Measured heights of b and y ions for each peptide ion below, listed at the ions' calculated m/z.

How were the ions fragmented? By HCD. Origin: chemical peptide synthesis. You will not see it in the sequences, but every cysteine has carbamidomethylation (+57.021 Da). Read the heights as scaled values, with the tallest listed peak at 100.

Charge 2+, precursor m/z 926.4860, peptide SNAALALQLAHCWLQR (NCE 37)
(175.119; 22.25) "y1"|(202.082; 54.93) "b2"
(273.119; 100.00) "b3"|(303.178; 10.56) "y2"
(344.156; 49.46) "b4"|(416.262; 10.49) "y3"
(457.241; 16.83) "b5"|(528.278; 15.61) "b6"
(602.341; 17.25) "y4"|(606.309; 4.70) "y9^2+"
(641.362; 3.85) "b7"|(698.369; 2.44) "y11^2+"
(762.372; 28.83) "y5"|(769.420; 2.71) "b8"
(790.430; 2.39) "y13^2+"|(899.430; 37.04) "y6"
(970.468; 55.47) "y7"|(1083.552; 53.12) "y8"
(1211.610; 55.22) "y9"|(1324.694; 45.34) "y10"
(1395.731; 56.15) "y11"|(1508.815; 18.43) "y12"
(1579.853; 5.89) "y13"|(1650.890; 3.95) "y14"

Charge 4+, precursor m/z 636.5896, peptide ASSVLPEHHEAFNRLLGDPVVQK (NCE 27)
(147.113; 2.93) "y1"|(159.076; 11.97) "b2"
(246.108; 1.94) "b3"|(275.171; 3.13) "y2"
(345.177; 4.44) "b4"|(374.240; 1.85) "y3"
(458.261; 2.99) "b5"|(555.314; 1.43) "b6"
(570.361; 13.32) "y5"|(574.981; 0.74) "y15^3+"
(620.667; 6.27) "y16^3+"|(663.682; 1.94) "y17^3+"
(691.017; 1.10) "b19^3+"|(693.399; 0.76) "y12^2+"
(696.032; 100.00) "y18^3+"|(724.039; 0.92) "b20^3+"
(728.917; 3.82) "y13^2+"|(733.727; 59.03) "y19^3+"
(766.750; 14.60) "y20^3+"|(793.438; 2.49) "y14^2+"
(795.761; 45.34) "y21^3+"|(824.771; 7.53) "y22^3+"
(861.968; 3.65) "y15^2+"|(987.495; 0.96) "b18^2+"
(1043.545; 5.74) "y18^2+"|(1100.087; 0.98) "y19^2+"

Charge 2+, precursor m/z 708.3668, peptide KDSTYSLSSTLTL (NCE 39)
(132.102; 35.94) "y1"|(233.150; 100.00) "y2"
(244.129; 24.55) "b2"|(331.161; 14.58) "b3"
(341.656; 2.42) "b6^2+"|(398.198; 1.69) "b7^2+"
(432.209; 9.52) "b4"|(441.714; 8.64) "b8^2+"
(595.272; 17.72) "b5"|(682.304; 35.60) "b6"
(795.388; 31.42) "b7"|(882.420; 13.15) "b8"
(969.452; 5.13) "b9"|(1070.500; 7.82) "b10"
(1183.584; 1.75) "b11"

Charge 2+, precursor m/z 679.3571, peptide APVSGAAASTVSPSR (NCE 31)
(169.097; 72.31) "b2"|(175.119; 15.34) "y1"
(268.166; 31.91) "b3"|(355.198; 19.26) "b4"
(359.204; 13.24) "y3"|(412.219; 26.44) "b5"
(446.236; 19.27) "y4"|(483.256; 23.22) "b6"
(545.304; 7.60) "y5"|(554.293; 17.07) "b7"
(625.330; 7.12) "b8"|(643.839; 34.13) "y14^2+"
(646.352; 17.32) "y6"|(733.384; 42.50) "y7"
(804.421; 49.00) "y8"|(875.458; 55.42) "y9"
(946.495; 25.44) "y10"|(1003.517; 51.07) "y11"
(1090.549; 100.00) "y12"|(1189.617; 30.20) "y13"

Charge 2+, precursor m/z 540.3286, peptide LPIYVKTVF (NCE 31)
(166.086; 26.93) "y1"|(211.144; 75.34) "b2"
(265.155; 5.28) "y2"|(324.228; 10.00) "b3"
(483.787; 100.00) "y8^2+"|(487.292; 4.74) "b4"
(494.297; 25.90) "y4"|(586.360; 5.51) "b5"
(593.366; 23.52) "y5"|(756.429; 69.09) "y6"
(815.503; 5.11) "b7"|(869.513; 26.54) "y7"
(966.566; 6.38) "y8"

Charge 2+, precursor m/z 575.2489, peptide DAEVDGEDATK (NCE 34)
(147.113; 10.52) "y1"|(187.071; 81.64) "b2"
(248.160; 13.02) "y2"|(316.114; 69.58) "b3"
(319.198; 12.20) "y3"|(368.161; 3.53) "y7^2+"
(415.182; 4.64) "b4"|(417.696; 1.62) "y8^2+"
(434.225; 15.82) "y4"|(563.267; 5.22) "y5"
(587.231; 1.72) "b6"|(620.289; 44.24) "y6"
(735.316; 100.00) "y7"|(834.384; 66.26) "y8"
(963.427; 23.99) "y9"

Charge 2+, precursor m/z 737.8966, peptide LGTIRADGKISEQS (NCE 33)
(106.050; 3.69) "y1"|(171.113; 21.18) "b2"
(234.108; 73.44) "y2"|(272.160; 23.19) "b3"
(363.151; 11.30) "y3"|(450.183; 12.60) "y4"
(456.767; 21.74) "b9^2+"|(513.309; 31.15) "b10^2+"
(541.346; 19.62) "b5"|(556.825; 29.00) "b11^2+"
(563.267; 8.18) "y5"|(602.320; 5.83) "y11^2+"
(621.346; 44.78) "b12^2+"|(681.355; 14.20) "y13^2+"
(685.375; 57.52) "b13^2+"|(727.410; 88.43) "b7"
(748.384; 12.79) "y7"|(784.431; 29.57) "b8"
(912.526; 100.00) "b9"|(934.448; 6.19) "y9"
(1025.610; 69.92) "b10"|(1112.642; 17.40) "b11"
(1241.685; 45.31) "b12"

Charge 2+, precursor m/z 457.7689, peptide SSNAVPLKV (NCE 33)
(118.086; 5.54) "y1"|(175.071; 15.77) "b2"
(228.663; 2.27) "y4^2+"|(246.181; 56.59) "y2"
(289.114; 16.48) "b3"|(359.265; 7.64) "y3"
(360.151; 29.25) "b4"|(456.318; 100.00) "y4"
(459.220; 3.51) "b5"|(555.386; 18.05) "y5"
(626.424; 7.87) "y6"|(740.466; 10.32) "y7"
(827.499; 2.36) "y8"

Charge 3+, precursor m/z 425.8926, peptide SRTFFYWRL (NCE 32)
(132.102; 3.81) "y1"|(244.140; 11.54) "b2"
(288.203; 14.04) "y2"|(319.176; 3.68) "y4^2+"
(345.188; 27.37) "b3"|(474.282; 98.29) "y3"
(492.257; 83.69) "b4"|(637.346; 100.00) "y4"
(639.325; 51.46) "b5"|(784.414; 12.61) "y5"
(802.388; 1.79) "b6"